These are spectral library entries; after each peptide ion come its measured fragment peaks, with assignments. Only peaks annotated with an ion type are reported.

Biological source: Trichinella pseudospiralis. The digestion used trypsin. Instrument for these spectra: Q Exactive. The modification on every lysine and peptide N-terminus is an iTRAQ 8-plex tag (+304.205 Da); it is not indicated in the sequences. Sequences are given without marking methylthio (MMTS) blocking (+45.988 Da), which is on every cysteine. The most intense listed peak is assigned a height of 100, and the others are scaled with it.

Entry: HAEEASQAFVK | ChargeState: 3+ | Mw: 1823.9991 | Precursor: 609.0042
Peak m/z|Rel. Int. %|assignment
101.071|11|immonium Q
110.071|53|immonium H
221.635|26|b1(2+)
257.154|9|b2(2+)
305.206|26|cleaved tag
321.676|29|b3(2+)
386.200|49|b4(2+)
421.715|53|b5(2+)
442.264|35|b1
451.312|100|y1
456.223|30|b6-18(2+)
465.233|12|b6(2+)
529.263|26|b7(2+)
550.379|25|y2
697.445|23|y3
911.454|11|b6-18
Probability: 0.99

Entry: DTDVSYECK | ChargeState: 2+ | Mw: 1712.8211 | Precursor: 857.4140
Peak m/z|Rel. Int. %|assignment
136.076|22|immonium Y
305.208|22|cleaved tag
420.233|69|b1
451.310|20|y1
521.281|10|b2
600.303|13|y2
636.306|100|b3
735.374|31|b4
804.396|23|b5-18
822.406|20|b5
967.454|12|b6-18
979.438|13|y5
1114.504|14|b7
Probability: 0.99